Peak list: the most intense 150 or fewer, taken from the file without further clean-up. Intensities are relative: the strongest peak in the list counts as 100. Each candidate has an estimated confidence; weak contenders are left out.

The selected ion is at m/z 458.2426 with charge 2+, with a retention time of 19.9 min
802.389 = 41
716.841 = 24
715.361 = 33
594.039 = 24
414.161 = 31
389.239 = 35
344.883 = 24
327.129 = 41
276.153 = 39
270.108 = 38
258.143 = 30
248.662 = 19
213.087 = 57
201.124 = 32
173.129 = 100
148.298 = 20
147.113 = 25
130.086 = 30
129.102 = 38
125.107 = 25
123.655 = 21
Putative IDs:
1) LSGGPDIEK (almost certain, 99%)
Precursor mass error: -0.3 ppm; Bond coverage: 6 of 8; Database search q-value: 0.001; Organism: Methanocaldococcus jannaschii; Precursor neutral mass: 914.471 Da; Residues the ladder does not order: G4-D6
Peaks accounted for:
y1: 147.113
y2: 276.153
y3: 389.239
y7: 715.361
y8: 802.389
b2: 201.124
b3: 258.143
y1-H2O: 129.102
y1-NH3: 130.086
a2: 173.129
internal-PD: 213.087
internal-GPD: 270.108
internal-GGPD: 327.129

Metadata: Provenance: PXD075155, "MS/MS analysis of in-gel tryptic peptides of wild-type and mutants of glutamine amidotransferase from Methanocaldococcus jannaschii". This sample is of Methanocaldococcus jannaschii origin. The study asks which residues near Asn109 catalyse its conversion to a stable succinimide in Methanocaldococcus jannaschii glutamine amidotransferase (MjGATase). Wild-type and single and double point-mutant proteins were purified, digested in-gel with trypsin and analysed by LC-MS/MS. The goal was to measure the proportions of intact Asn109, succinimide and Asp/isoAsp forms. Recorded for this sample: material: purified recombinant glutamine amidotransferase, in-gel tryptic peptides; genotype: D110N substitution. Cleavage enzyme: trypsin. The instrument was Q Exactive HF.